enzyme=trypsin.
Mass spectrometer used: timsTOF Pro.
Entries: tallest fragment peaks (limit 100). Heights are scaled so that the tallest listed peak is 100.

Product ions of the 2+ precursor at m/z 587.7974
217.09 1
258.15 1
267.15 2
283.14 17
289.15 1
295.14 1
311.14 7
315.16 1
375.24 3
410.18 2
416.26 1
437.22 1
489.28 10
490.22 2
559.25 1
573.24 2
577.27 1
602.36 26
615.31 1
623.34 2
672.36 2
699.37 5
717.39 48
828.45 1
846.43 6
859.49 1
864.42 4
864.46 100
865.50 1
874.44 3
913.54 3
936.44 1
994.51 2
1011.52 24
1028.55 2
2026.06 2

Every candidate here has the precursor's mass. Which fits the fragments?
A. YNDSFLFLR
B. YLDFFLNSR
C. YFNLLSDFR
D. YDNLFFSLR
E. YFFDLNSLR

Pick E, YFFDLNSLR. Count of matched b and y ions: 1 for A, 2 for B, 4 for C, 2 for D and 8 for E.

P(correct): 0.99
Peak annotations: 375.24: y3 +SLR | 489.28: y4 +N | 602.36: y5 +L | 717.39: y6 +D | 864.46: y7 +F | 1011.52: y8 +F | 311.14: b2 +YF | 573.24: b4 +FD | 699.37: y6-H2O | 994.51: y8-NH3 | 283.14: a2 | 267.15: int. FF-CO | 295.14: int. FF | 315.16: int. LNS